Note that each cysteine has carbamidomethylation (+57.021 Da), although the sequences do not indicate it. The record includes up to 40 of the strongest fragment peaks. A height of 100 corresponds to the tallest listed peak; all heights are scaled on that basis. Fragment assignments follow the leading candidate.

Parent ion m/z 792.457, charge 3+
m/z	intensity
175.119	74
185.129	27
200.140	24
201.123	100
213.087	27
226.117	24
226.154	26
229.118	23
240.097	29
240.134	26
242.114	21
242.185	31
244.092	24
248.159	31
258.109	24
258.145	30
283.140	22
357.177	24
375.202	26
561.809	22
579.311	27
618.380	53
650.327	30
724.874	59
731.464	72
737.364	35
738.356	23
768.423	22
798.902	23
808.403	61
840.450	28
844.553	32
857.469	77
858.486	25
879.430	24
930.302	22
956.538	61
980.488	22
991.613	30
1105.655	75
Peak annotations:
* 248.159 = y2
* 618.380 = y5
* 731.464 = y6
* 844.553 = y7
* 991.613 = y8
* 1105.655 = y9
* 242.185 = b2
* 857.469 = b8
* 956.538 = b9
* 579.311 = b11++
* 768.423 = b7-H2O
* 840.450 = b8-NH3
* 240.134 = internal SAV-H2O
* 258.145 = internal SAV
* 357.177 = internal IEN
* 375.202 = internal LNF
ID: KIENLTSAVNSLNFIIKELTK
Est. probability: 99%
Also possible: n/a
Chemical formula: C107H183N27O33; Explained intensity: 45%; Protein's organism: Homo sapiens; Residues whose order the peaks leave open: K1-I2, E3-A8, N10-S11, K17-L19, T20-K21

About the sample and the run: The biological material was derived from Homo sapiens. The proteins were cleaved with trypsin. How were the ions fragmented? By HCD.